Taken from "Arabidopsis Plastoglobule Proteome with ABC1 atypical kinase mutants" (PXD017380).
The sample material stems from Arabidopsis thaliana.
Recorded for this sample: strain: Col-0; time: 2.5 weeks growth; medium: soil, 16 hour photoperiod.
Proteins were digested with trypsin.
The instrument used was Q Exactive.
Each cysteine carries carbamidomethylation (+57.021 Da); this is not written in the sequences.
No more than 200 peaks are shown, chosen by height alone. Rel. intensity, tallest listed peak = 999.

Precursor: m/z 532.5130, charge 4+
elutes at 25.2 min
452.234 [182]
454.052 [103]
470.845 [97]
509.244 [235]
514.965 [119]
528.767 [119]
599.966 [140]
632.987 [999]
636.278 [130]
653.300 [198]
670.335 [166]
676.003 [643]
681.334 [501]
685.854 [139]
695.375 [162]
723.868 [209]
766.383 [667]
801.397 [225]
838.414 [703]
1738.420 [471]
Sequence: TEVEYGRRPESGLGSGYGGR (fairly high, 90%)
Mods: none; Formula: C89H139N29O32; Mass error: +4.1 ppm; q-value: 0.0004; Measured neutral mass: 2126.023 Da; Order taken from the database: E4-G12, G14-S15, Y17-R20
Fragment ions: 452.23 is y_4, 509.24 is y_5, 599.97 is y_17 3+, 632.99 is y_18 3+, 636.28 is y_7-NH3, 653.30 is y_7, 676.00 is y_19 3+, 681.33 is b_12 2+, 766.38 is y_8, 801.40 is b_15-NH3 2+, 838.41 is b_16 2+